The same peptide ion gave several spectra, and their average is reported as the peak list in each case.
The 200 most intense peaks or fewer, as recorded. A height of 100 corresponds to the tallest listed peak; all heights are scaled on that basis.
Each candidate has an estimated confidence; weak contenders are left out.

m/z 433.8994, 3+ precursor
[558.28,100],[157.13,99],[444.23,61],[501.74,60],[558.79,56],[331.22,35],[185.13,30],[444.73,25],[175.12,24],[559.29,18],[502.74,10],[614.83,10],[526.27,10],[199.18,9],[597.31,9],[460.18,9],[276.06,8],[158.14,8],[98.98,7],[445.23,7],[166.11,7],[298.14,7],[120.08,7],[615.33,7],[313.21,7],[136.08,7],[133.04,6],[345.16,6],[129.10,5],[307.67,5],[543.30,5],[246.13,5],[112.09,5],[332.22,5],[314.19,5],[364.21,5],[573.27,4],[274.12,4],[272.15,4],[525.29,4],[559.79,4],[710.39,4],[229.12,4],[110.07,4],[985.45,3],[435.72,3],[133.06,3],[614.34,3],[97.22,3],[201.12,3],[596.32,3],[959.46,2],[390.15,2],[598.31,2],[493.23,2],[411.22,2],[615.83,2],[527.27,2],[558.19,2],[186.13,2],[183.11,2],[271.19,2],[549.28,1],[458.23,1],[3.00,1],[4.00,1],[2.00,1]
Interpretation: ALIDC(+57.02)LAPDRR - very high
Mods: carbamidomethylation on C5
Bond coverage: 9 of 10
Protein match: Outer membrane protein A (ompA, P0A910)
Protein's organism: Escherichia coli
Annotation: y1 +R 175.12 | y2 +R 331.22 | y2^2 166.11 | y4 +PD 543.30 | y4^2 272.15 | y5 +A 614.34 | y5^2 307.67 | y6^2 +L 364.21 | y7^2 +C(+57.02) 444.23 | y8^2 +D 501.74 | y9^2 +I 558.28 | y10^2 +L 614.83 | b2 +AL 185.13 | b5 +IDC(+57.02) 573.27 | y2-18 313.21 | y2-17 314.19 | y4-18 525.29 | y4-17 526.27 | y5-18 596.32 | y5-17 597.31 | y6-17 710.39 | y7-17^2 435.72 | y8-17 985.45 | y8-17^2 493.23 | y9-18^2 549.28 | a2 157.13 | internal-ID-28 201.12 | internal-ID 229.12 | internal-C(+57.02)L-28 246.13 | internal-C(+57.02)L 274.12 | internal-DC(+57.02) 276.06 | internal-C(+57.02)LA 345.16 | internal-DC(+57.02)LA 460.18 | Imm-R-17 112.09 | Imm-C(cam) 133.04 | a2 M+1 158.14 | b2 M+1 186.13 | y2 M+1 332.22 | y7^2 M+1 444.73 | y7^2 M+2 445.23 | y4-17 M+1 527.27 | y9^2 M+1 558.79 | y9^2 M+2 559.29 | y9^2 M+3 559.79 | y5-17 M+1 598.31 | y10^2 M+1 615.33 | y10^2 M+2 615.83

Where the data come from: This one is from Escherichia coli. How were the ions fragmented? By HCD.